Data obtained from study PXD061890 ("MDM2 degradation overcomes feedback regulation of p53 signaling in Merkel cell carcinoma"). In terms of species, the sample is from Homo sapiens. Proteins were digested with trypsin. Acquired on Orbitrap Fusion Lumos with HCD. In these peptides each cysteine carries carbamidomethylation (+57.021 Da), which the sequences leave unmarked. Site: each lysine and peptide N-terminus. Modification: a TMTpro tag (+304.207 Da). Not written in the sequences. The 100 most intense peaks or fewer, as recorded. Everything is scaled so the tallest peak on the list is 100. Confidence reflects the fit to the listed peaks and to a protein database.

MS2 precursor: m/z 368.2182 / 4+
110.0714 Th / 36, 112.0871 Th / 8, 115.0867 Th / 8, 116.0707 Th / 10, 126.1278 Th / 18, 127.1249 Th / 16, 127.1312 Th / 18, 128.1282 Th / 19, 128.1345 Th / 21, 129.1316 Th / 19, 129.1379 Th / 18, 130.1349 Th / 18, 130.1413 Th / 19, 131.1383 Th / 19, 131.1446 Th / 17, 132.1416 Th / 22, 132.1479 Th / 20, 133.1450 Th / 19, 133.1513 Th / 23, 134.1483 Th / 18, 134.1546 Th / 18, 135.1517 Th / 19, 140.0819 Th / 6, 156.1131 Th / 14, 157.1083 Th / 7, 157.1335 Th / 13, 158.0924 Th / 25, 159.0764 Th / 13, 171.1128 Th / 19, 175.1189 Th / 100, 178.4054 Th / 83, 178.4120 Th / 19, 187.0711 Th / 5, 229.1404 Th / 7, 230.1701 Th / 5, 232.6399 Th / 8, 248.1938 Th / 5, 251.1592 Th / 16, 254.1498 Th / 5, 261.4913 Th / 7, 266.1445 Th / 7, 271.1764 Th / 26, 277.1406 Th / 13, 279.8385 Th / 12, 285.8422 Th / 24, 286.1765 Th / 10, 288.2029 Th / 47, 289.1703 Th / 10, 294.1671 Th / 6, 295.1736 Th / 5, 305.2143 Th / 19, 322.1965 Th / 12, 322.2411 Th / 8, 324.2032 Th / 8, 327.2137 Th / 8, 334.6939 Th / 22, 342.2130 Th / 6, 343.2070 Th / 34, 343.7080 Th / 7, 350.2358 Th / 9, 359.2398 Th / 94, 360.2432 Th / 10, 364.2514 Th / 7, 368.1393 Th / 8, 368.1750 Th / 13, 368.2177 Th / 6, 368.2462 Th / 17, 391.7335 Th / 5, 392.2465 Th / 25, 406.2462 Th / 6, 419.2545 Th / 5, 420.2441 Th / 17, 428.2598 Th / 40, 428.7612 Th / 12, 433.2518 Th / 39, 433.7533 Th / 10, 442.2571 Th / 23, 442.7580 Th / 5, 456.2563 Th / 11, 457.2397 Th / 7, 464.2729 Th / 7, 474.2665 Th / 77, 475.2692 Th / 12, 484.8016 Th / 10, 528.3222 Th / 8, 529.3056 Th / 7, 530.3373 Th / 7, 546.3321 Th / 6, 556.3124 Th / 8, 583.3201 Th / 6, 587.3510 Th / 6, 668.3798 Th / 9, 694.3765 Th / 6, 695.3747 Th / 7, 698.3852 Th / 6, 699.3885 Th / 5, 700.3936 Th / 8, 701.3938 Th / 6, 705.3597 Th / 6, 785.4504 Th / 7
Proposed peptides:
- SHRPTLDALR	0.99
Mods: only the fixed ones | Mass error: +0.1 ppm | Bonds covered: 9 of 9 | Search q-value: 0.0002 | Organism: Homo sapiens | Stretches of unproven order: none
Peak labels: H immonium 110.0714; R-NH3 immonium 112.0871; tag reporter 126.1278; tag reporter 127.1249; tag reporter 127.1312; tag reporter 128.1282; tag reporter 128.1345; tag reporter 129.1316; tag reporter 129.1379; tag reporter 130.1349; tag reporter 130.1413; tag reporter 131.1383; tag reporter 131.1446; tag reporter 132.1416; tag reporter 132.1479; tag reporter 133.1450; tag reporter 133.1513; tag reporter 134.1483; tag reporter 134.1546; tag reporter 135.1517; y(1)-H2O 157.1083; y(1)-NH3 158.0924; int. DA-CO 159.0764; y(1) 175.1189; int. DA 187.0711; b(3) 3+ 229.1404; b(4) 3+ 261.4913; y(2)-NH3 271.1764; y(2) 288.2029; int. HR 294.1671; intact tag 305.2143; b(3)-NH3 2+ 334.6939; y(3)-NH3 342.2130; b(3) 2+ 343.2070; b(3) 2+ isotope 343.7080; y(3) 359.2398; y(3) isotope 360.2432; a(1) 364.2514; prec 4+ 368.2177; b(4) 2+ 391.7335; b(1) 392.2465; b(5)-H2O 2+ 433.2518; b(5)-H2O 2+ isotope 433.7533; b(5) 2+ 442.2571; b(5) 2+ isotope 442.7580; y(4)-H2O 456.2563; y(4)-NH3 457.2397; y(4) 474.2665; y(4) isotope 475.2692; b(2) 529.3056; b(7) 2+ 556.3124; b(8)-NH3 2+ 583.3201; y(5) 587.3510; b(3)-NH3 668.3798; y(7) 785.4504